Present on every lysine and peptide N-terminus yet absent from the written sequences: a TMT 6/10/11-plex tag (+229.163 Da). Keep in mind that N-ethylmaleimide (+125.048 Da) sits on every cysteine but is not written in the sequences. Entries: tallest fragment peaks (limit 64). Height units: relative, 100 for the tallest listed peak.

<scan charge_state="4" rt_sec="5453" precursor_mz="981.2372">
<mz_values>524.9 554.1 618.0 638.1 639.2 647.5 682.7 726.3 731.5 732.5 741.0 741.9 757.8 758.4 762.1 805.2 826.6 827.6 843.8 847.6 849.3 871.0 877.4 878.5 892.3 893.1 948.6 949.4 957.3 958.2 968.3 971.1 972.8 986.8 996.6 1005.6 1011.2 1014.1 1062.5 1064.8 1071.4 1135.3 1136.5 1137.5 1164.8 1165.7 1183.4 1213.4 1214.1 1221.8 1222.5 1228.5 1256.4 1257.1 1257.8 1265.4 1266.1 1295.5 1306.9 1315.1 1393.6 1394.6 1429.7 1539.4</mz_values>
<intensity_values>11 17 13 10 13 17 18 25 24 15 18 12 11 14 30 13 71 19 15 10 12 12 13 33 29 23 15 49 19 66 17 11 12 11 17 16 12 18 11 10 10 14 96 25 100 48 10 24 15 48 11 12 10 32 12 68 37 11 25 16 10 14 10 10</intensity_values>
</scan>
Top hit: GSDELFSTCVSNGPFIMSSSASAAN[+0.9840]GNDSKK
Probability correct: 0.80
Close rivals: GSDELFSTCVSNGPFIMSSSASAANGN[+0.9840]DSKK (prob. 0.10)
Protein: Polypyrimidine tract-binding protein 1 (Ptbp1, P17225)
Observed mass: 3920.920 Da
Peak labels for the leading candidate:
554.1: y6(2+)
1221.8: y7 +N[+0.9840]
682.7: y9(2+) +AA
726.3: y10(2+) +S
805.2: y12(2+) +SA
892.3: y14(2+) +SS
1014.1: y16(2+) +IM
1136.5: y18(2+) +PF
1164.8: y19(2+) +G
1265.4: y21(2+) +SN
1315.1: y22(2+) +V
986.8: y24(3+) +TC
1064.8: y26(3+) +FS
731.5: b5
878.5: b6 +F
1393.6: b10
826.6: b13(2+) +SNG
948.6: b15(2+) or y15-18(2+)
732.5: b5 13C

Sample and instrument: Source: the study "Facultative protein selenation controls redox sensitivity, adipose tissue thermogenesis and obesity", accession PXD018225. The material is from Mus musculus. The proteins were cleaved with trypsin. Note that the data were acquired on LTQ Orbitrap Velos with CID fragmentation. The fragment scans are low resolution (about ±0.5 m/z).